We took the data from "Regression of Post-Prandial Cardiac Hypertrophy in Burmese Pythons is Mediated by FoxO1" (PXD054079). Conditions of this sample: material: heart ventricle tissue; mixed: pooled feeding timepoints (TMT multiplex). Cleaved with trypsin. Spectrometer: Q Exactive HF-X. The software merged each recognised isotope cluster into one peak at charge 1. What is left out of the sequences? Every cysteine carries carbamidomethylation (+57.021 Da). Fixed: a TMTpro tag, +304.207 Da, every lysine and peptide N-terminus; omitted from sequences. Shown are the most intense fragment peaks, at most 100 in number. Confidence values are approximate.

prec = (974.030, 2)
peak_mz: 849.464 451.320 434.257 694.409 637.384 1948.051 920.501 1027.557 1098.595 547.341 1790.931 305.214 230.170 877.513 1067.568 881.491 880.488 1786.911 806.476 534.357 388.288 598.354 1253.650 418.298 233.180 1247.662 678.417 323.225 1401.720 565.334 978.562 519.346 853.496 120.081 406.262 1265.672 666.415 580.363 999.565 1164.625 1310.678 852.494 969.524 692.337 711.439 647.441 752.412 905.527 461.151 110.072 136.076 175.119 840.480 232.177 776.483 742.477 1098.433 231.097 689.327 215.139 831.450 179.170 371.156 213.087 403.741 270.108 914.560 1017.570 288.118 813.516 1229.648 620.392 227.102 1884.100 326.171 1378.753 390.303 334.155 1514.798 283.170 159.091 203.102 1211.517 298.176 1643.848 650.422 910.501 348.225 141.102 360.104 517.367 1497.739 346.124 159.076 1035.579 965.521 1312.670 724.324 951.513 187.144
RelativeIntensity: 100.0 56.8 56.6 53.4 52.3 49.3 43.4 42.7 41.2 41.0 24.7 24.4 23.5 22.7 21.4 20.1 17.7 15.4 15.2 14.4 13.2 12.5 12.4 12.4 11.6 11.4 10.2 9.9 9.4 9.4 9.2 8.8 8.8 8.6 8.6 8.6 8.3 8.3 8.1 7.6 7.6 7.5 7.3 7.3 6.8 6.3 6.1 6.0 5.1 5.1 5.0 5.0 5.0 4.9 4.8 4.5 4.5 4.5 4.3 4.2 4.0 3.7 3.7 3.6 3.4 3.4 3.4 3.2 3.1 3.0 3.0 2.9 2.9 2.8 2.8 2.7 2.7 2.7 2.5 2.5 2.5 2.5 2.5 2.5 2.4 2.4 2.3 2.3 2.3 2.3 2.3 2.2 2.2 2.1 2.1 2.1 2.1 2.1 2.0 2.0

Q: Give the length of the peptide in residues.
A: It has 11 residues.

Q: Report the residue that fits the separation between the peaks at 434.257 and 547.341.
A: It works out to 113.084, which fits leucine or isoleucine (L/I) (residue mass 113.084).

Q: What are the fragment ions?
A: 451.320 is y1 +K | 580.363 is y2 +E | 637.384 is y3 +G | 752.412 is y4 +N(+0.98) | 849.464 is y5 +P | 920.501 is y6 +A | 1067.568 is y7 +F | 1253.650 is y8 +W | 434.257 is b1 +E | 547.341 is b2 +I | 694.409 is b3 +F | 880.488 is b4 +W | 1027.557 is b5 +F | 1098.595 is b6 +A | 1310.678 is b8 +PN(+0.98) | 831.450 is y5-H2O | 406.262 is a1 | 519.346 is a2 | 666.415 is a3 | 852.494 is a4 | 999.565 is a5 | 965.521 is precursor-NH3++ | 213.087 is int. PN(+0.98) | 270.108 is int. PN(+0.98)G | 334.155 is int. FW | 120.081 is imm. F | 159.091 is imm. W | 305.214 is whole tag

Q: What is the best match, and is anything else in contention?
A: EIFWFAPN(+0.98)GEK
Confidence: secure, 99%

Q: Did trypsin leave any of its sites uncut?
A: No missed cleavages.

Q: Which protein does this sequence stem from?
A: Neural cell adhesion molecule 1 (NCAM1, A0A9F5MQT0), residues 49 to 59.

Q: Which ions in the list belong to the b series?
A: b1, b2, b3, b4, b5, b6 and b8.